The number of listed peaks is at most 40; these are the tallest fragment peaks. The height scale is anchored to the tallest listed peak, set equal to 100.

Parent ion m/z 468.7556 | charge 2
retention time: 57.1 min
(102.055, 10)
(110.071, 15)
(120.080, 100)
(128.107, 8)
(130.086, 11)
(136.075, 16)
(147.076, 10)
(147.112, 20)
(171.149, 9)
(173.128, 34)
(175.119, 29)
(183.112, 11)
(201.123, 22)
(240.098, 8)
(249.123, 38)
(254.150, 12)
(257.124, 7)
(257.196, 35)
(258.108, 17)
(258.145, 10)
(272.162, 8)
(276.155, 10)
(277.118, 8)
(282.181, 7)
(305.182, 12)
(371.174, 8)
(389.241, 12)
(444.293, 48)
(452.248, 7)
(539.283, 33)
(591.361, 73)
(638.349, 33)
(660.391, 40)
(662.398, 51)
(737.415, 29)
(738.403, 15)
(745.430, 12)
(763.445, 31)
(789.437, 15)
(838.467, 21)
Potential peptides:
* FEGTLLEK (near certain)
Modified residues: none; Monoisotopic mass: 935.4964 Da; Intensity explained: 33%; Cleavages seen: 5 of 7; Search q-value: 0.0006; Precursor neutral mass: 935.497 Da
Fragment ions: 102.055 immonium E, 120.080 immonium F, 130.086 y1-17, 147.112 y1, 249.123 a2, 254.150 int. GTL-18, 258.145 y2-18, 272.162 int. GTL, 276.155 y2, 277.118 b2, 389.241 y3, 660.391 y6, 789.437 y7

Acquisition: The protease here was trypsin. The measurements were made on Orbitrap Fusion Lumos.